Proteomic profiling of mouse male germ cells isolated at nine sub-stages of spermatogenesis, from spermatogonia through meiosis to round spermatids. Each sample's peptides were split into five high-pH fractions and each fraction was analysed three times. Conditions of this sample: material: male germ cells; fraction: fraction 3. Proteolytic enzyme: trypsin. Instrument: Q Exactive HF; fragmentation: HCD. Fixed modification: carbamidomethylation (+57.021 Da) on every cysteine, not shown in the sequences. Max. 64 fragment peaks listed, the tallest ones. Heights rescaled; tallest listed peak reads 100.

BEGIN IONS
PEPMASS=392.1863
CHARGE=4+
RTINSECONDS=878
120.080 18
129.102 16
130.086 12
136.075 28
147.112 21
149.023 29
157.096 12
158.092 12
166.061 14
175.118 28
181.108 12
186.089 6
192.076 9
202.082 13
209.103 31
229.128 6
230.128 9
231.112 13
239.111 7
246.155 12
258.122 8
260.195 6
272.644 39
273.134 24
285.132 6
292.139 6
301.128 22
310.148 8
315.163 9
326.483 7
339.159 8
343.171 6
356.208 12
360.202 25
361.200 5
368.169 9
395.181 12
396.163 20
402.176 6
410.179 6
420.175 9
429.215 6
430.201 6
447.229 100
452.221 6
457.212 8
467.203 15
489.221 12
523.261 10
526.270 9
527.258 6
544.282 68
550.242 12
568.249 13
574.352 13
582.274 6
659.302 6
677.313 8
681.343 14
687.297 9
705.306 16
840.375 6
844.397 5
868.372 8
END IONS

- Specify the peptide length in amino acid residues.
  Peptide length = 13 residues.

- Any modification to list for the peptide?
  No reportable modification.

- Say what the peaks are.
  m/z 175.118: y1 +R
m/z 246.155: y2 +A
m/z 447.229: y4 +SN
m/z 544.282: y5 +P
m/z 272.644: y5^2+
m/z 681.343: y6 +H
m/z 844.397: y7 +Y
m/z 158.092: y1-17
m/z 229.128: y2-17
m/z 343.171: y3-17
m/z 429.215: y4-18
m/z 430.201: y4-17
m/z 526.270: y5-18
m/z 527.258: y5-17
m/z 258.122: b2-18
m/z 395.181: b3-18
m/z 396.163: b3-17
m/z 467.203: b4-17
m/z 568.249: b5-17
m/z 705.306: b6-17
m/z 868.372: b7-17
m/z 181.108: internal-HA-28
m/z 202.082: internal-SN
m/z 209.103: internal-HA
m/z 239.111: internal-TH
m/z 273.134: internal-HY-28
m/z 285.132: internal-FH
m/z 292.139: internal-HAT-18
m/z 301.128: internal-HY
m/z 310.148: internal-HAT
m/z 402.176: internal-THY
m/z 120.080: imm(F)
m/z 136.075: imm(Y)

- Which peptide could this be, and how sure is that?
  QFHATHYHPSNAR
Match probability: 99%

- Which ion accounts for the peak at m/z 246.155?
  Ion y2 is the peak at m/z 246.155: the last 2 residues (AR), charge 1+.

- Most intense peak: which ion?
  That's y4 at m/z 447.229, in other words the last 4 residues (SNAR), charge 1+.

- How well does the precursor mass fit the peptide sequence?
  Error in ppm: -7.8 (calculated m/z 392.1894).

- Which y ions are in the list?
  y1, y2, y4, y5, y6 and y7.